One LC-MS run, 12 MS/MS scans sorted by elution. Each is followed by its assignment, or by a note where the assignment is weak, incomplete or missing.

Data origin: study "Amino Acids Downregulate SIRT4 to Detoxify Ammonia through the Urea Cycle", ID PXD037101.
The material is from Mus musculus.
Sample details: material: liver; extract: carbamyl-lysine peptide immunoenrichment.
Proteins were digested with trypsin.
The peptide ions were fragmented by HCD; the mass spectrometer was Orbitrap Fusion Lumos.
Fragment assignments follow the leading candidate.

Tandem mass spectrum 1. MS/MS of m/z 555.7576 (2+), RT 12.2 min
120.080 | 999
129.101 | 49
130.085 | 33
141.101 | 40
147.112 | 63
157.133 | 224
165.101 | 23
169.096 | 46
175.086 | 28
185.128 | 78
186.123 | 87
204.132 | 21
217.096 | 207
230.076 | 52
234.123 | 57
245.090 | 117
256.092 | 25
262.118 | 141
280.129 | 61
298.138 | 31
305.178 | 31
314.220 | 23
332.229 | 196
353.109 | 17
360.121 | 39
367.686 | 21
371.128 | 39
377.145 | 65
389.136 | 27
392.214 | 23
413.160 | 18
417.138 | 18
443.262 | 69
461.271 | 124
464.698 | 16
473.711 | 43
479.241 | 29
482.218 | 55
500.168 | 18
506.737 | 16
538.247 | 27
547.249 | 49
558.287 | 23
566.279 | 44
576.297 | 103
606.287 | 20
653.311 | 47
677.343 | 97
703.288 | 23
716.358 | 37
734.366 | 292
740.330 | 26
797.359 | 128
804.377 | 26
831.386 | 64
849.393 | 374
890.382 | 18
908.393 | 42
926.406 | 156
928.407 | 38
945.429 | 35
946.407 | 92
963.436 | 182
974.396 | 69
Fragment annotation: 120.080: F immonium; 129.101: y1-H2O; 130.085: y1-NH3; 147.112: y1; 230.076: int ND; 234.123: a2; 245.090: b2-NH3; 262.118: b2; 314.220: y2-H2O; 332.229: y2; 360.121: b3-NH3; 367.686: y6^2; 377.145: b3; 417.138: b4-NH3; 443.262: y3-H2O; 461.271: y3; 473.711: y8-NH3^2; 482.218: y8^2; 558.287: y4-H2O; 576.297: y4; 677.343: y5; 716.358: y6-H2O; 734.366: y6; 831.386: y7-H2O; 849.393: y7; 945.429: y8-H2O; 963.436: y8
Best candidate: FNDGTDEK[Carbamidomethyl]K
ID confidence: 0.75
Other candidates: none of these 0.25

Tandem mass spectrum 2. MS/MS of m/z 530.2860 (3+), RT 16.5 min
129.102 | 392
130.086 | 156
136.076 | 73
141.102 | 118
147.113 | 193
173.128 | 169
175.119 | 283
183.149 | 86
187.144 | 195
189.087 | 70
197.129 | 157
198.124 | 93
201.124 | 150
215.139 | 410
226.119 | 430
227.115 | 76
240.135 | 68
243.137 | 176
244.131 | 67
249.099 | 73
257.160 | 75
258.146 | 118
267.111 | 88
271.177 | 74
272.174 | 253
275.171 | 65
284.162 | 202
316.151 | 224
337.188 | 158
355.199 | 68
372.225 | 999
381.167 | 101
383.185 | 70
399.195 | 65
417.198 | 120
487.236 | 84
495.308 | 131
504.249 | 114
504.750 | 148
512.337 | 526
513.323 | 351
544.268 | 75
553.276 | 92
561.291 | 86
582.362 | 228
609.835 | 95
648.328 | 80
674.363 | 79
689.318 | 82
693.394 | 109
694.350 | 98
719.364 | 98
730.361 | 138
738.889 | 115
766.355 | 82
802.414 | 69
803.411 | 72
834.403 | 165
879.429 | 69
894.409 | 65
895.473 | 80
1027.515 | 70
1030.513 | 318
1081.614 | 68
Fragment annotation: 129.102: y1-H2O; 130.086: y1-NH3; 147.113: y1; 215.139: a2; 243.137: b2; 257.160: y2-H2O; 258.146: y2-NH3; 275.171: y2; 355.199: y3-NH3; 372.225: y3; 504.249: b8^2; 544.268: b9-NH3^2; 582.362: y5; 693.394: y6-NH3; 879.429: b7
Best candidate: IEEHNAK[Carbamidomethyl]QPLPQK
ID confidence: 0.65
Other candidates: IEEH[Carbamidomethyl]NAKQPLPQK 0.05; none of these 0.30
Too few site-determining ions to place the modification firmly.

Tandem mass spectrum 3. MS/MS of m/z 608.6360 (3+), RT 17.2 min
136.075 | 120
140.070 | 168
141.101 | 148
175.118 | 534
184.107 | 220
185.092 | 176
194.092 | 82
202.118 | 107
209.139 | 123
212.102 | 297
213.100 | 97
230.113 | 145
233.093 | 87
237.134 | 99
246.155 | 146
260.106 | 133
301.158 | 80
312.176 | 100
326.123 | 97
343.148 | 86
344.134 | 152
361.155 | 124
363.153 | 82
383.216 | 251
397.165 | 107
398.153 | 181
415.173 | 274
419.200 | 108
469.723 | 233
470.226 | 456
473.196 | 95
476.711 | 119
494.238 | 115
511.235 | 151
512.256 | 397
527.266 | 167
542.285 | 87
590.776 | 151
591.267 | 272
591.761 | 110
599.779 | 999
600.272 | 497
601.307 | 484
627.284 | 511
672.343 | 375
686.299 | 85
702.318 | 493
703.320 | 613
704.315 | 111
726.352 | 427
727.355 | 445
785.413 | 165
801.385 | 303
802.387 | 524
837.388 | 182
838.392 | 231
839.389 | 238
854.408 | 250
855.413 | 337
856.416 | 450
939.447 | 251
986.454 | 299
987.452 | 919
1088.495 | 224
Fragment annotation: 175.118: y1; 301.158: y6^2; 469.723: b7^2; 511.235: b8-H2O^2; 601.307: y6; 672.343: y7; 785.413: y8
Best candidate: K[Carbamidomethyl]NNIHC[Carbamidomethyl]NTIAPNAGSR
ID confidence: 0.35
Other candidates: none of these 0.65

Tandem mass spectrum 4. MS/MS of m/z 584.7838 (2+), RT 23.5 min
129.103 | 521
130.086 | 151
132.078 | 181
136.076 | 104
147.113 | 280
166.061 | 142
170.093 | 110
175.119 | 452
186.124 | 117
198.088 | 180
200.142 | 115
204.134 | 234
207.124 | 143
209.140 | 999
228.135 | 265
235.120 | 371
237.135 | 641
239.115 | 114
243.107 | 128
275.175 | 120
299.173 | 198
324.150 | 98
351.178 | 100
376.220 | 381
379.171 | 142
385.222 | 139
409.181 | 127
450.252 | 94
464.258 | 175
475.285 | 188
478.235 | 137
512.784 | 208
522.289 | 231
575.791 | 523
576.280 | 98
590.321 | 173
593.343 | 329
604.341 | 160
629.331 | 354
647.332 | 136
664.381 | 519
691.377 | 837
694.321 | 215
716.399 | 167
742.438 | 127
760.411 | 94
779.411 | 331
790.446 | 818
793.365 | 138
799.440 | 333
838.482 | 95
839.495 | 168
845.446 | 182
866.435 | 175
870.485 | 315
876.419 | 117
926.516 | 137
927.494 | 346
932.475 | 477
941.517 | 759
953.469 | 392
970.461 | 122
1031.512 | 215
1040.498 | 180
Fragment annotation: 136.076: Y immonium; 175.119: y1; 198.088: b2-H2O; 576.280: p-NH3^2; 593.343: y5; 664.381: y6; 779.411: y7; 866.435: y8; 953.469: y9; 1040.498: y10
Best candidate: QSSSDAAYLAR
ID confidence: 0.99
PTMs: none; Molecular formula: C48H77N15O19; Precursor error: +0.9 ppm; Intensity explained: 17%; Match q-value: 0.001; Organism: Mus musculus; Stretches of unproven order: A7-A10

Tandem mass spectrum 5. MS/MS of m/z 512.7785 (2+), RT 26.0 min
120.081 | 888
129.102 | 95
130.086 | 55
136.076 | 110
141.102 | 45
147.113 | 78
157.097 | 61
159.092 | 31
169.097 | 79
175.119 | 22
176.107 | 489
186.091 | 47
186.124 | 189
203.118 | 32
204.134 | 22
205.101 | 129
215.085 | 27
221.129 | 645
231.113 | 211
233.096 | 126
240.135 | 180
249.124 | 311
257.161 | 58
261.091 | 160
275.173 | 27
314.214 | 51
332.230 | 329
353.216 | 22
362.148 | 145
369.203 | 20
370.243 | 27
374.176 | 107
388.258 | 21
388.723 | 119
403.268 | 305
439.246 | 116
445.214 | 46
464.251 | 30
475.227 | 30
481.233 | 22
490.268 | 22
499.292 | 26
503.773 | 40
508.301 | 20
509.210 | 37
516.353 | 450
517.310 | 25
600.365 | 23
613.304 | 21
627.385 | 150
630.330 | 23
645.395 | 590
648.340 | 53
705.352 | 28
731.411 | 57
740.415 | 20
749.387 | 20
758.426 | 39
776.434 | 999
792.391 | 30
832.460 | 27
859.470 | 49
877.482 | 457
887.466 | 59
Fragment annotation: 120.081: F immonium; 129.102: y1-H2O; 130.086: y1-NH3; 147.113: y1; 205.101: int TM-CO; 215.085: int TM-H2O; 221.129: a2; 231.113: b2-H2O; 233.096: int TM; 249.124: b2; 257.161: int AK[Carbamidomethyl]; 261.091: int ME; 332.230: y2; 370.243: int LAK[Carbamidomethyl]; 374.176: int MEL; 388.723: y6^2; 403.268: y3; 439.246: y7^2; 445.214: int MELA; 475.227: int TMEL; 499.292: int ELAK[Carbamidomethyl]; 503.773: p-H2O^2; 509.210: b4; 516.353: y4; 627.385: y5-H2O; 645.395: y5; 758.426: y6-H2O; 776.434: y6; 859.470: y7-H2O; 877.482: y7
Best candidate: FTMELAK[Carbamidomethyl]K
ID confidence: 0.75
Other candidates: none of these 0.25

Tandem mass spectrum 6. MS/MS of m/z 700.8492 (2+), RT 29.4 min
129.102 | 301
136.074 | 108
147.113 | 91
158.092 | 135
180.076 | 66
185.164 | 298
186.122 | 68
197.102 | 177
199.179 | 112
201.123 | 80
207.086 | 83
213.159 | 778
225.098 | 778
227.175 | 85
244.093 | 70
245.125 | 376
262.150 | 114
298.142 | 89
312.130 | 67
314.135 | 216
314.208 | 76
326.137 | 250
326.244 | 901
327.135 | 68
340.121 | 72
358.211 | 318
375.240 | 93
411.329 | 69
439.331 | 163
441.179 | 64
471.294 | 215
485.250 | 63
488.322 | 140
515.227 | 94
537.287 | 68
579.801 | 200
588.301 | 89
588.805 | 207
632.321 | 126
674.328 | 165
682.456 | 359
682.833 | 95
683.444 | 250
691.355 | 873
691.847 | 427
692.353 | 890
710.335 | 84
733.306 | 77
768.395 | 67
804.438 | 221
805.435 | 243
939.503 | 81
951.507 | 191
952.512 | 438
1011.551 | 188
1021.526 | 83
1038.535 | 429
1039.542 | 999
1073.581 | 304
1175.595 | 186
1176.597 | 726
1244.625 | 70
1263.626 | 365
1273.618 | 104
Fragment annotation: 158.092: y1-NH3; 197.102: a2; 207.086: b2-H2O; 225.098: b2; 312.130: int SHS; 358.211: int FLP; 485.250: int HSFL; 588.301: y11^2; 588.805: y11^2 M+1; 674.328: y7-NH3; 691.355: y7; 692.353: y7 M+1; 804.438: y8; 805.435: y8 M+1; 951.507: y9; 952.512: y9 M+1; 1038.535: y10; 1039.542: y10 M+1; 1175.595: y11; 1176.597: y11 M+1; 1244.625: y12-H2O
Best candidate: HSHSFLPFSGGAR isolated at M+1
ID confidence: 0.90
PTMs: none; Molecular formula: C63H90N20O17; Intensity explained: 48%; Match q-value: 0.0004; Stretches of unproven order: H1-S2, P7-R13

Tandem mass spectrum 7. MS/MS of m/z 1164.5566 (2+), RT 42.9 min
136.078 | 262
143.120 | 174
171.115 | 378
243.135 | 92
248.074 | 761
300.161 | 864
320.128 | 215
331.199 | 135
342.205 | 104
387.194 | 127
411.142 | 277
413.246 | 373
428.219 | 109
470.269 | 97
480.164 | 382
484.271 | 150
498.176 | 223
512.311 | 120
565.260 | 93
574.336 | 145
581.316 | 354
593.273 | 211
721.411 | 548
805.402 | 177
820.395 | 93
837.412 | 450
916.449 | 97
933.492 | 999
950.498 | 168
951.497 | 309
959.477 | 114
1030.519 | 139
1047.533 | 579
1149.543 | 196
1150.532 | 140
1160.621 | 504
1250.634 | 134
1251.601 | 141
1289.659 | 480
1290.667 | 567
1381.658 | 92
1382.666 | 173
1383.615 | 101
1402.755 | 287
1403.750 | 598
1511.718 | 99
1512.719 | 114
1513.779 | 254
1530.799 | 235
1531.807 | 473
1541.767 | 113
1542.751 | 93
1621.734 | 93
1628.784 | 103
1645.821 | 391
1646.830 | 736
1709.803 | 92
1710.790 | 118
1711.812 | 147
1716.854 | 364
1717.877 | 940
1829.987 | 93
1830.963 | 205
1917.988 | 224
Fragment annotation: 136.078: Y immonium; 248.074: b2; 300.161: int LAD; 331.199: y3; 387.194: int SLAD; 411.142: b3; 428.219: int LADQ; 470.269: y4-NH3; 480.164: b4-H2O; 498.176: b4; 574.336: y5; 721.411: y6; 916.449: y8-NH3; 933.492: y8; 950.498: y17-NH3^2; 1030.519: y9-NH3; 1047.533: y9; 1160.621: y10; 1289.659: y11; 1290.667: y11 M+1; 1402.755: y12; 1403.750: y12 M+1; 1513.779: y13-NH3; 1530.799: y13; 1531.807: y13 M+1; 1628.784: y14-NH3; 1645.821: y14; 1646.830: y14 M+1; 1716.854: y15; 1829.987: y16
Best candidate: SC[Carbamidomethyl]YSLADQLELNPDFSRPSK isolated at M+1
ID confidence: 0.98
PTMs: carbamidomethylation on C2; Molecular formula: C100H155N27O35S; Intensity explained: 62%; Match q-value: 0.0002; Organism: Mus musculus; Stretches of unproven order: S1-C2, P13-D14, S16-R17, P18-K20

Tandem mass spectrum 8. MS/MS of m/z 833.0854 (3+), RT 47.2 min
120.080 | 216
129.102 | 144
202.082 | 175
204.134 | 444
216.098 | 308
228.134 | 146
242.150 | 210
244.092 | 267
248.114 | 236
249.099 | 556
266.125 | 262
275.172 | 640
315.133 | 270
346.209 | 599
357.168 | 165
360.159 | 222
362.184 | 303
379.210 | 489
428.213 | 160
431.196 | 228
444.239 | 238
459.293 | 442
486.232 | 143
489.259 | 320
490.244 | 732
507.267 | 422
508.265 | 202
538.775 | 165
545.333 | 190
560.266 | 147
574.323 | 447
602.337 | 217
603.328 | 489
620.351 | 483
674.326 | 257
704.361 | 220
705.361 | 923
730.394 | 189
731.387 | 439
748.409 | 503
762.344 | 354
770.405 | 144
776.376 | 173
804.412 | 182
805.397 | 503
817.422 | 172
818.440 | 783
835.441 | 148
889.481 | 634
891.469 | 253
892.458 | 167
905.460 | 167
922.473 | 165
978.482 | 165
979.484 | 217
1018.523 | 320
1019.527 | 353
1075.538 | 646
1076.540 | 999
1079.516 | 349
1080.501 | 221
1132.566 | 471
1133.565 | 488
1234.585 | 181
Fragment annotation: 129.102: y1-H2O; 204.134: y2; 216.098: int QS; 228.134: int LN; 242.150: int LQ; 244.092: int NE; 248.114: b2-H2O; 249.099: b2-NH3; 266.125: b2; 275.172: y3; 346.209: y4; 360.159: int IMD; 362.184: b3-NH3; 379.210: b3; 428.213: int LNEA; 431.196: int AIMD; 459.293: y5; 489.259: b4-H2O; 490.244: b4-NH3; 507.267: b4; 574.323: y6; 602.337: b5-H2O; 603.328: b5-NH3; 620.351: b5; 705.361: y7; 730.394: b6-H2O; 731.387: b6-NH3; 748.409: b6; 818.440: y8; 835.441: b7; 889.481: y9; 922.473: b8; 1018.523: y10; 1019.527: y10 M+1; 1132.566: y11; 1133.565: y11 M+1; 1234.585: b11-H2O
Best candidate: QHLQIQSSQSN[Deamidated]LNEAIMDLAAGK
ID confidence: 0.55
Other candidates: QHLQIQSSQ[Deamidated]SNLNEAIMDLAAGK 0.15; QHLQIQSSQSNLN[Deamidated]EAIMDLAAGK 0.10; QHLQIQSSQSNLNEAIMDLAAGK isolated at M+1 0.10
Organism: Mus musculus

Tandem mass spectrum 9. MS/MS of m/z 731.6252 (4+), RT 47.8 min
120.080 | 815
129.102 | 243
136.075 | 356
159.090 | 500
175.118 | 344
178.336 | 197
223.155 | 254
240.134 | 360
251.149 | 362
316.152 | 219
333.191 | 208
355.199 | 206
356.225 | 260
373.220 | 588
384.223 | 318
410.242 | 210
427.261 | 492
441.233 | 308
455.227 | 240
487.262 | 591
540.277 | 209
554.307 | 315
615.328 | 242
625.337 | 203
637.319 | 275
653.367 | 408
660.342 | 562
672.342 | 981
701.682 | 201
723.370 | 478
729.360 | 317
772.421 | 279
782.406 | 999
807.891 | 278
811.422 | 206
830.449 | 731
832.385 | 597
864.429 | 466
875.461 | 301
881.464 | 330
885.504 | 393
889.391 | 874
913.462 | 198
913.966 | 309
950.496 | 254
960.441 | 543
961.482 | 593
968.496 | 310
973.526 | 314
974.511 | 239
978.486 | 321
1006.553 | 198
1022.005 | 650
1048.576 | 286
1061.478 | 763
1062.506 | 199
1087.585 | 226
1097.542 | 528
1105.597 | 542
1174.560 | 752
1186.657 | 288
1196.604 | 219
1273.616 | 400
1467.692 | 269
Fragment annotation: 120.080: b2-H2O^2; 175.118: y1; 240.134: b2-NH3; 356.225: b3; 373.220: y3; 410.242: b4-NH3; 427.261: b4; 441.233: b8^2; 487.262: y4; 540.277: b10-H2O^2; 615.328: y5; 637.319: y12^2; 653.367: b6; 672.342: y6; 782.406: b7; 807.891: y15^2; 832.385: y7; 864.429: y16^2; 875.461: b16^2; 881.464: b8; 889.391: y8; 913.966: y17^2; 950.496: b9-H2O; 960.441: y9; 968.496: b9; 973.526: b18-H2O^2; 978.486: y18^2; 1022.005: y19^2; 1061.478: y10; 1097.542: b10; 1174.560: y11; 1196.604: b11; 1273.616: y12; 1467.692: y14
Best candidate: AK[Carbamidomethyl]VAPEEVSEVIFGHVLTAGC[Carbamidomethyl]GQNPTR
ID confidence: 0.65
Other candidates: [Carbamidomethyl]-AKVAPEEVSEVIFGHVLTAGC[Carbamidomethyl]GQNPTR 0.10; none of these 0.25
Too few site-determining ions to place the modification firmly.

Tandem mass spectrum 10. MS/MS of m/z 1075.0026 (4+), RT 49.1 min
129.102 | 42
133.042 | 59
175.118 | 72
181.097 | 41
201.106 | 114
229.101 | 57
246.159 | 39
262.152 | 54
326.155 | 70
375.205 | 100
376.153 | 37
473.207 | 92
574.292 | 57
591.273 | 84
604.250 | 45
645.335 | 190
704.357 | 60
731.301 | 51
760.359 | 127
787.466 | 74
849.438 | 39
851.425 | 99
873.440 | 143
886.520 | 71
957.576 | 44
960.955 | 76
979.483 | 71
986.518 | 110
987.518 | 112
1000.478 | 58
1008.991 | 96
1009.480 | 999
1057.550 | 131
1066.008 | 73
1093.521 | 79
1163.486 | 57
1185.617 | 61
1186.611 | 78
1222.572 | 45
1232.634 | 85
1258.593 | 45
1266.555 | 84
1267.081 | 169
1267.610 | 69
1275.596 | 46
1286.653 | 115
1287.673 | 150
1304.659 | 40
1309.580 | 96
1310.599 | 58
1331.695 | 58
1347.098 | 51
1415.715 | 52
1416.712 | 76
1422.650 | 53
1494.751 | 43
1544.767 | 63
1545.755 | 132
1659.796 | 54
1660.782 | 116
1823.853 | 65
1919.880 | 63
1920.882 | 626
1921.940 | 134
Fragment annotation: nothing assigned
Best candidate: not identified

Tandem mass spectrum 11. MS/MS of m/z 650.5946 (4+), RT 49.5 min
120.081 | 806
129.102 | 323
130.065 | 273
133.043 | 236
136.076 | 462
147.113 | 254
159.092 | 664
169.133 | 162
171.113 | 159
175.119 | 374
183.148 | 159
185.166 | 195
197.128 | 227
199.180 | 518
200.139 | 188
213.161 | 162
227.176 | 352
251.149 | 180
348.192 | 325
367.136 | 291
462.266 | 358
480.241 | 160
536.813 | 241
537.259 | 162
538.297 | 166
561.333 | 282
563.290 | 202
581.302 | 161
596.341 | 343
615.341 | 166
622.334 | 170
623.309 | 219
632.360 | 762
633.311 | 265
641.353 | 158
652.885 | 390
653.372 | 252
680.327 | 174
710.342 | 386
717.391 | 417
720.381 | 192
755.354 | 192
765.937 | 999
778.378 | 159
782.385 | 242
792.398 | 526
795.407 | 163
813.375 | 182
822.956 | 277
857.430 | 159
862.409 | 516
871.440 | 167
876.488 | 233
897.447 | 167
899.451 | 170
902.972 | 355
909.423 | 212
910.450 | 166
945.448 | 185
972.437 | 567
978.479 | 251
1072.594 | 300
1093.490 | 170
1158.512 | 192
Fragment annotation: 133.043: C(cam) immonium; 159.092: W immonium; 175.119: y1; 183.148: a2; 536.813: y9-H2O^2; 538.297: b5; 596.341: y10^2; 652.885: y11^2; 765.937: y13^2; 778.378: b7-NH3; 795.407: b7; 822.956: y14^2; 902.972: y15^2
Best candidate: PLVNNWAC[Carbamidomethyl]NPELTLIAHLPDRR
ID confidence: 0.90
PTMs: carbamidomethylation on C8; Molecular formula: C115H183N35O32S; Precursor error: +0.1 ppm; Intensity explained: 24%; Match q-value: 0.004; Organism: Mus musculus; Stretches of unproven order: P1-N5, W6-A7, P10-E11, T13-R21

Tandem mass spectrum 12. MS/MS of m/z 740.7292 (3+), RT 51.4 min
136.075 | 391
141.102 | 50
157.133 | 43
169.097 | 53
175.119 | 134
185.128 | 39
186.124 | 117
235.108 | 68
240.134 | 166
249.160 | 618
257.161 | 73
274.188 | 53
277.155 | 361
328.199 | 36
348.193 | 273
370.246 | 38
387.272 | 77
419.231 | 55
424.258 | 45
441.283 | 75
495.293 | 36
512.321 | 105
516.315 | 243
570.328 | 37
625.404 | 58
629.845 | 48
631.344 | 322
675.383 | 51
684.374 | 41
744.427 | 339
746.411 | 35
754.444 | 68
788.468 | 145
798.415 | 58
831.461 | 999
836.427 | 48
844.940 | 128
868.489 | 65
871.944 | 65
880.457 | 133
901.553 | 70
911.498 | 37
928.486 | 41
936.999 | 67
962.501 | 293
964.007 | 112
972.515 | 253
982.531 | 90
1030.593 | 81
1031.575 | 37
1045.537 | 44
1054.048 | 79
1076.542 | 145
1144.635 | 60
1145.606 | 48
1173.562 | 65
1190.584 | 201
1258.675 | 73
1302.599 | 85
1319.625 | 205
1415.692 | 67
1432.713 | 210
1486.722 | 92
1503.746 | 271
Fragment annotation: 136.075: Y immonium; 157.133: int AI-CO; 175.119: y1; 185.128: int AI; 235.108: int YA; 249.160: a2; 257.161: y2-NH3; 274.188: y2; 277.155: b2; 328.199: int AK[Carbamidomethyl]A; 348.193: b3; 370.246: y3-NH3; 387.272: y3; 419.231: int YAIA; 441.283: int AIAK[Carbamidomethyl]; 516.315: y4; 629.845: b11^2; 631.344: y5; 744.427: y6; 788.468: b7; 831.461: y7; 836.427: y14-NH3^2; 844.940: y14^2; 871.944: y15-NH3^2; 880.457: y15^2; 901.553: b8; 928.486: y16-NH3^2; 936.999: y16^2; 962.501: y8; 964.007: y17-NH3^2; 972.515: y17^2; 1030.593: b9; 1045.537: y18-NH3^2; 1054.048: y18^2; 1076.542: y9; 1144.635: b10; 1173.562: y10-NH3; 1190.584: y10; 1258.675: b11; 1302.599: y11-NH3; 1319.625: y11; 1415.692: y12-NH3; 1432.713: y12; 1486.722: y13-NH3; 1503.746: y13
Best candidate: IYAIAK[Carbamidomethyl]ALENNMSLDEIVR
ID confidence: 0.90
PTMs: carbamidomethylation on K6; Molecular formula: C97H162N26O31S; Precursor error: +1.7 ppm; Intensity explained: 86%; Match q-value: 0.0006; Organism: Mus musculus; Stretches of unproven order: none